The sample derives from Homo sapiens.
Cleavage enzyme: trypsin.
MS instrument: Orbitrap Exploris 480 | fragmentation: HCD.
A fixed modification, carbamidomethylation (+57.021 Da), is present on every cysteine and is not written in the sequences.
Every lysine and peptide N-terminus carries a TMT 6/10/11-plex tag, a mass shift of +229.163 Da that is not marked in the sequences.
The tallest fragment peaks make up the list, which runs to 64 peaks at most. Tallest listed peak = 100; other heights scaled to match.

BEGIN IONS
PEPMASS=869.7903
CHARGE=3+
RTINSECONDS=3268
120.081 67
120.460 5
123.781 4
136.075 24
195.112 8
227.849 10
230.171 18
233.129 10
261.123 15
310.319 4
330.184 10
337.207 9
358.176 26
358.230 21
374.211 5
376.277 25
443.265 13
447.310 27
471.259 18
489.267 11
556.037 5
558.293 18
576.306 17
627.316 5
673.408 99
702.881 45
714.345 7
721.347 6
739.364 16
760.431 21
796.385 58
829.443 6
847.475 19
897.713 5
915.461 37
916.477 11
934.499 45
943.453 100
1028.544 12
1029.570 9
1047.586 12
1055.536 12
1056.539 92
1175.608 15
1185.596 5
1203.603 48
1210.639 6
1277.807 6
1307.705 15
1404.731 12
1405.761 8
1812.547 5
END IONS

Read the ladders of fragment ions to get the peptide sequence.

From precursor m/z 869.7903 and charge 3+, the neutral mass comes to 2606.349 Da.

y ladder, starting at 19.018 for water plus a proton, read from the C-terminus:
y1 376.277: +357.259 = K(+229.16)
y2 447.310: +71.033 = A
y4 673.408: +226.098 = perhaps E + P (order unknown)
y5 760.431: +87.023 = S
y6 847.475: +87.044 = S
y7 934.499: +87.024 = S
y8 1047.586: +113.087 = L/I
y9 1210.639: +163.053 = Y
y10 1307.705: +97.066 = P
Remaining mass between the last y ion and MH+: 1299.65 = residues left unassigned

Starting from a proton (1.007), the b series reads from the N-terminus:
b1 358.230: +357.223 = Q with the terminal +229.16
b2 489.267: +131.037 = M
b3 576.306: +87.039 = S
b4 739.364: +163.058 = Y
b5 796.385: +57.021 = G
b6 943.453: +147.068 = F
b7 1056.539: +113.086 = L/I
b8 1203.603: +147.064 = F

From b 1203.603, y 1307.705 and the neutral mass: 97.06 = P

From these steps alone: QMSYGFLFPPYLSSS[226.098]AK. Each L may be isoleucine.

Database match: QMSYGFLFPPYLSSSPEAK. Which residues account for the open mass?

226.098 = PE (calculated 226.095)
Whole peptide: calculated 2606.350 Da, measured 2606.349.

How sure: near certain, 99%
Identified fragments: immonium F (120.081), immonium Y (136.075), internal PP (195.112), whole tag (230.171), internal PY-CO (233.129), internal PY (261.123), y4++ (337.207), internal PPY (358.176), b1 (358.230), y1 (376.277), y2 (447.310), b2-H2O (471.259), b2 (489.267), b3-H2O (558.293), b3 (576.306), y4 (673.408), y11++ (702.881), b4-H2O (721.347), b4 (739.364), y5 (760.431), b5 (796.385), y6 (847.475), a6 (915.461), y7-H2O (916.477), y7 (934.499), b6 (943.453), a7 (1028.544), y8-H2O (1029.570), y8 (1047.586), b7 (1056.539), a8 (1175.608), b8-H2O (1185.596), b8 (1203.603), y9 (1210.639), y10 (1307.705), y11 (1404.731)